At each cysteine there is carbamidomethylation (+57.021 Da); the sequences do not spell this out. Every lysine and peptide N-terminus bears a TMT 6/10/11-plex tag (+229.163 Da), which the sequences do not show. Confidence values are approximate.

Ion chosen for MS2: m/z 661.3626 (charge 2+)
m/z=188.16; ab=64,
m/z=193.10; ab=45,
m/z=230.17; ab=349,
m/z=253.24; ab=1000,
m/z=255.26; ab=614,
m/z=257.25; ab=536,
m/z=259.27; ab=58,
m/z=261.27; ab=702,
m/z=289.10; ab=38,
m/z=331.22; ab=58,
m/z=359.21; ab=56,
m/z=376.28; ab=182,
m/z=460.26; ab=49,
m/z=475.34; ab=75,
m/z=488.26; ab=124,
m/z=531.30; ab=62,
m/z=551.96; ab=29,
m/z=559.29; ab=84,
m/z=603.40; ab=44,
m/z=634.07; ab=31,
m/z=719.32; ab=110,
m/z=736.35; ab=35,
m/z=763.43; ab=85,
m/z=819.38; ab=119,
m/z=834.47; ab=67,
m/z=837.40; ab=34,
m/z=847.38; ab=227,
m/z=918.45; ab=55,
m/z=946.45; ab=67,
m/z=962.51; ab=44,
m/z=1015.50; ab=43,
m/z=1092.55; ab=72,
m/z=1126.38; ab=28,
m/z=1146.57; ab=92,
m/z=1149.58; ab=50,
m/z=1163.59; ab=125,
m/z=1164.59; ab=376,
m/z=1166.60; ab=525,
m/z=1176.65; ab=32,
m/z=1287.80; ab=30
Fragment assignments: 376.28 y1 +K; 475.34 y2 +V; 603.40 y3 +Q; 763.43 y4 +C; 834.47 y5 +A; 359.21 b1 +E; 488.26 b2 +E; 559.29 b3 +A; 719.32 b4 +C; 847.38 b5 +Q; 946.45 b6 +V; 331.22 a1; 460.26 a2; 531.30 a3; 819.38 a5; 918.45 a6; 230.17 cleaved tag
Peptide: EEACQVK
Estimated confidence: 0.99
PTMs: only the fixed ones | Calculated monoisotopic mass: 1320.7113 Da | Mass error: -0.5 ppm | Share of listed intensity explained: 28% | Bonds covered: 6 of 6 | Order not fixed by the main ion series: none

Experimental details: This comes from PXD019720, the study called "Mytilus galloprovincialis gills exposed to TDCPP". Origin (species): Mytilus galloprovincialis. Recorded for this sample: run type: fraction series; material: gills; mixed conditions: control, solvent control (acetone) and TDCPP 10 µg/L at 7 and 28 days; extract: high pH reversed-phase peptide fraction; fraction: fraction 1. The proteins underwent trypsin digestion. For these measurements the instrument was LTQ Orbitrap Elite.